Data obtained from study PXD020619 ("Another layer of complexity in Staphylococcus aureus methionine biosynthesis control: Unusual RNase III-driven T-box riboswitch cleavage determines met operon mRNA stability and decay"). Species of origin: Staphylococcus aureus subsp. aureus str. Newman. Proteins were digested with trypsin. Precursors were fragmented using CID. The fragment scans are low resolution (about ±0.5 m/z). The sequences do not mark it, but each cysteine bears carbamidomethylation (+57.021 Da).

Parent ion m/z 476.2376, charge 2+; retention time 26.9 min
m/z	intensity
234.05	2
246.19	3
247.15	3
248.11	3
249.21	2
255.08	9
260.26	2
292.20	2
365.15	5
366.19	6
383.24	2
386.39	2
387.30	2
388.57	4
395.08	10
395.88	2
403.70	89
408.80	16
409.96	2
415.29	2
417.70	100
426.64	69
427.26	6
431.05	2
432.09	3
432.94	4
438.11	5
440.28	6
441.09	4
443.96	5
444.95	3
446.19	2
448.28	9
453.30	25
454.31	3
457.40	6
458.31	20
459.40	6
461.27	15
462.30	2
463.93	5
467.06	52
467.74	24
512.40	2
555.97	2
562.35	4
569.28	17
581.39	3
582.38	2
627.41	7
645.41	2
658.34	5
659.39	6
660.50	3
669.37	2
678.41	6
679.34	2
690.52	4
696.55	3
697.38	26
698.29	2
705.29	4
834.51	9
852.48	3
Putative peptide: SWR[Label:13C(6)15N(4)]EQHV
P(correct): 99%
Other candidates: none close
Modifications: a heavy SILAC label on R3; Chemical formula: C35[13C]6H60N10[15N]4O12; Matched intensity: 36%; Bond coverage: 5 of 6; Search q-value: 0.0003; From protein: Phosphoribosylformylglycinamidine synthase subunit PurQ (purQ, P65904); Protein positions: 217-223; Species: Staphylococcus aureus
Matched peaks:
234.05	2	?
246.19	3	a2
247.15	3	?
248.11	3	?
249.21	2	?
255.08	9	y2
260.26	2	?
292.20	2	?
365.15	5	?
366.19	6	y3-NH3
383.24	2	y3
386.39	2	?
387.30	2	?
388.57	4	?
395.08	10	?
395.88	2	?
403.70	89	?
408.80	16	?
409.96	2	?
415.29	2	?
417.70	100	b6++
426.64	69	?
427.26	6	?
431.05	2	?
432.09	3	?
432.94	4	?
438.11	5	?
440.28	6	b3
441.09	4	?
443.96	5	?
444.95	3	?
446.19	2	?
448.28	9	?
453.30	25	?
454.31	3	?
457.40	6	?
458.31	20	?
459.40	6	?
461.27	15	?
462.30	2	?
463.93	5	?
467.06	52	p-H2O++
467.74	24	?
512.40	2	?
555.97	2	?
562.35	4	?
569.28	17	b4
581.39	3	?
582.38	2	?
627.41	7	?
645.41	2	?
658.34	5	?
659.39	6	?
660.50	3	?
669.37	2	?
678.41	6	y5
679.34	2	?
690.52	4	?
696.55	3	?
697.38	26	b5
698.29	2	b5 M+1
705.29	4	?
834.51	9	b6
852.48	3	?